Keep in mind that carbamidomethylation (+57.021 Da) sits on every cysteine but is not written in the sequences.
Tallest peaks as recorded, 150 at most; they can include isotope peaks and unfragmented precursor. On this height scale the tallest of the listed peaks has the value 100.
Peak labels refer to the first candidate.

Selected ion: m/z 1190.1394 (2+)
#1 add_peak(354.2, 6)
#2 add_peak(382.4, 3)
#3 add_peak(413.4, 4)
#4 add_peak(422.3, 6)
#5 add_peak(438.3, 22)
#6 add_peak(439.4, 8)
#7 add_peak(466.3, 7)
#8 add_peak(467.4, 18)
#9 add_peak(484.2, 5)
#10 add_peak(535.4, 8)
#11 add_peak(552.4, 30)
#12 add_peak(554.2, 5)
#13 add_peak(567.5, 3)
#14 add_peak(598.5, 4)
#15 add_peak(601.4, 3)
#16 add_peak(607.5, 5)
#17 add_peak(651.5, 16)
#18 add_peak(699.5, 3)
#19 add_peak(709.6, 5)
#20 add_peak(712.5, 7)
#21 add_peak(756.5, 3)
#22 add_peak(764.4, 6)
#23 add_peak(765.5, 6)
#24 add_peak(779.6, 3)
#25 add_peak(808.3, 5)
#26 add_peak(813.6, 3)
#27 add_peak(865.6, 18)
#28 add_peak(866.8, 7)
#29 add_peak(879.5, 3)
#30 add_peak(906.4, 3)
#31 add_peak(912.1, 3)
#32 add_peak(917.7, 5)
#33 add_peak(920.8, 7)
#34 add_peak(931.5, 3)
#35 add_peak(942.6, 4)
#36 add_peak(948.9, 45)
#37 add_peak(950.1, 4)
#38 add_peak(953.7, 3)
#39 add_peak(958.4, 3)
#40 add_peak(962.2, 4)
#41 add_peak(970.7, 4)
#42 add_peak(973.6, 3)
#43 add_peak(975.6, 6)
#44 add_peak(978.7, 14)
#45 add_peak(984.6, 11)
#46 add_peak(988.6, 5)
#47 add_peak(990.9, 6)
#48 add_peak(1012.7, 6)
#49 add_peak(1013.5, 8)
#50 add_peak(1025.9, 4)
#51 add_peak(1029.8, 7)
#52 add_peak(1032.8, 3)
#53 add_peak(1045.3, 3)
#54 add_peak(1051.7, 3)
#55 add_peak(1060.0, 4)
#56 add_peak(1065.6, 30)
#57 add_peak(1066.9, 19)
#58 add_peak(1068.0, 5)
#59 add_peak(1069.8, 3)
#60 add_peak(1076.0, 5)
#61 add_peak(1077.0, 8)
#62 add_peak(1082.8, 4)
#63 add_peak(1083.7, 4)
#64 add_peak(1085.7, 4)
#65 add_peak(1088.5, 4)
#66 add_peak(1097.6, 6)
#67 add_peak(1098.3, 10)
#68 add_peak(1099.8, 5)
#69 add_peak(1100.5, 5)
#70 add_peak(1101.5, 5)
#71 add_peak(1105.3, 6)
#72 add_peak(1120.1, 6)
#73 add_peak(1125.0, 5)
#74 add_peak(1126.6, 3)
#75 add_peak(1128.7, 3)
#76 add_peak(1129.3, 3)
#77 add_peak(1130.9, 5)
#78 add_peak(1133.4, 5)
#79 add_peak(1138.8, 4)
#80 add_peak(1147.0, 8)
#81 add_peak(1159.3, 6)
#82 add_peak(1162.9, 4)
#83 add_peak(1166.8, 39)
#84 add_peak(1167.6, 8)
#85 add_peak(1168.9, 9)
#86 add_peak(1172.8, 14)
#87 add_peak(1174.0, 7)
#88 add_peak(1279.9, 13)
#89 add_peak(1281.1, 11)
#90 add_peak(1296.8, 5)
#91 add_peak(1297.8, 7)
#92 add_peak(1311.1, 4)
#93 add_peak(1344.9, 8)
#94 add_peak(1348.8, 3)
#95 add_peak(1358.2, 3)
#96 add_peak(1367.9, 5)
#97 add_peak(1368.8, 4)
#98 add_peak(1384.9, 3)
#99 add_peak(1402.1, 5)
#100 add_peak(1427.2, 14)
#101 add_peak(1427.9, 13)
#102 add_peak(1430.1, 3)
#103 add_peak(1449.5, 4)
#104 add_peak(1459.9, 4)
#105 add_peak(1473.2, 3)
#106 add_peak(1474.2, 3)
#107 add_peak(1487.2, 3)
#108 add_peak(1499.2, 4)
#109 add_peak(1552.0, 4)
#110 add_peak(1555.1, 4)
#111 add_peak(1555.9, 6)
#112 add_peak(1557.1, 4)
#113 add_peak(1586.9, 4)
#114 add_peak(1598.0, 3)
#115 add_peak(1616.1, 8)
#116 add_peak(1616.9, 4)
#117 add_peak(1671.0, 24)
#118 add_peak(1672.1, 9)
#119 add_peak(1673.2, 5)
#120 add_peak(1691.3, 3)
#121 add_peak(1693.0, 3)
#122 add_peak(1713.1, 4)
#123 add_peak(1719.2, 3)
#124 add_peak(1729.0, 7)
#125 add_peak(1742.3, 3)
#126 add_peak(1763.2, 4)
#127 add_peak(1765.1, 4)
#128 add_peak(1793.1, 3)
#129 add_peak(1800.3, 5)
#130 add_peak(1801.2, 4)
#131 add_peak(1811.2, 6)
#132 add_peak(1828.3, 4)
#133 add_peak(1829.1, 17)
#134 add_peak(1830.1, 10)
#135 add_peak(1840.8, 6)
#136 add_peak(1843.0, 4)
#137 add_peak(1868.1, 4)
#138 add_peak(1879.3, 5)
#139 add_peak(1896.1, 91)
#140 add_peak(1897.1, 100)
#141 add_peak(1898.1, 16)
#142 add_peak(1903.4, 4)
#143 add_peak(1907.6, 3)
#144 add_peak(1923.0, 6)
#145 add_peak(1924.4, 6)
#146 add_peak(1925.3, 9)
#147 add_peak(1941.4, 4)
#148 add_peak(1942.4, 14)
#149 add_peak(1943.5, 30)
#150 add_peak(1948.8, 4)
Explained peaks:
- 438.3: y4
- 552.4: y5 +N
- 651.5: y6 +V
- 865.6: y8 +TL
- 978.7: y9 +L
- 1065.6: y10 +S
- 1166.8: y11 +T
- 1279.9: y12 +L
- 1555.9: y14 +EF
- 1671.0: y15 +D
- 1896.1: y18 +PGA
- 948.9: y18++
- 413.4: b5
- 709.6: b9
- 1100.5: b12 +DEF
- 1616.1: b17
- 1729.0: b18 +L
- 535.4: y5-NH3
- 466.3: b6-H2O
- 467.4: b6-NH3
- 1296.8: b14-H2O
- 1598.0: b17-H2O
- 439.4: y4 13C
- 866.8: y8 13C
- 1167.6: y11 13C
- 1557.1: y14 13C
- 1616.9: b17 13C
- 1672.1: y15 13C
- 1897.1: y18 13C
Top candidate: NAGIGAPGADEFLTSLTLVNPPPK (99%)
Modified residues: none; Cleavages seen: 13 of 23; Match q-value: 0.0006; Precursor neutral mass: 2378.264 Da; Cleavage: one end was not made by the enzyme

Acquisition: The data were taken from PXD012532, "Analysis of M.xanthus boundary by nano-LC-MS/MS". Organism(s): Myxococcus xanthus DK 1622. Proteomics of Myxococcus xanthus colony boundaries formed between wild-type DK1622 and the incompatible immunity mutant ΔMXAN_0049 on agar plates. Cells from the boundary zone are compared with cells from non-boundary interaction zones (DK1622 against DK1622 and ΔMXAN_0049 against ΔMXAN_0049), with three biological replicates each. The sample: strain: DK1622; material: colony cells from interaction zone; medium: CTT agar (1.5%); pairing: wild type with wild type (non-boundary); genotype: wild type. The peptides come from proteins digested with trypsin. Acquired on LTQ Orbitrap Velos with CID. Fragments were measured at unit resolution, so match them within 0.5 m/z.